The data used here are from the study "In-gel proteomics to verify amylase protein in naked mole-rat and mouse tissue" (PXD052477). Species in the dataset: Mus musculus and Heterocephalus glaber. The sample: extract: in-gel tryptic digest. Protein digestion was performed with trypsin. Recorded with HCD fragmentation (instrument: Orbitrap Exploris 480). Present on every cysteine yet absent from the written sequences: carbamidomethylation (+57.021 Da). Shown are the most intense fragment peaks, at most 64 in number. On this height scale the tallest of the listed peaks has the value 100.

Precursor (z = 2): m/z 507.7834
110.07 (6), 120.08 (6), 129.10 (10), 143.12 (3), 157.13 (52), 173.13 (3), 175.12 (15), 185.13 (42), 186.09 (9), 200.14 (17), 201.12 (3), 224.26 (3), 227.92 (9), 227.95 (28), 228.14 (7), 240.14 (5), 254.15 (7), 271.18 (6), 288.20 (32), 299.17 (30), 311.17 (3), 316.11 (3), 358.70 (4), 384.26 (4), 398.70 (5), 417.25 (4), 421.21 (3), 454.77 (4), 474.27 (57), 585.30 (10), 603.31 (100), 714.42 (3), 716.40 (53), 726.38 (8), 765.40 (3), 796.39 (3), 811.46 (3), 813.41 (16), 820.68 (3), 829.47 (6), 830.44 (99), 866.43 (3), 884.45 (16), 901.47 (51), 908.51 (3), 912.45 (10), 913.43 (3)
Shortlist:
1. LANLEGEIR [near certain]
PTMs: none; Formula: C43H75N13O15; Matched intensity: 81%; Stretches of unproven order: none
Identified fragments: 157.13 (a2), 175.12 (y1), 185.13 (b2), 186.09 (internal AN), 200.14 (internal NL-CO), 228.14 (internal NL), 271.18 (a3), 288.20 (y2), 299.17 (b3), 316.11 (internal EGE), 358.70 (y6 2+), 417.25 (y3), 474.27 (y4), 585.30 (y5-H2O), 603.31 (y5), 716.40 (y6), 813.41 (y7-NH3), 830.44 (y7), 884.45 (y8-NH3), 901.47 (y8)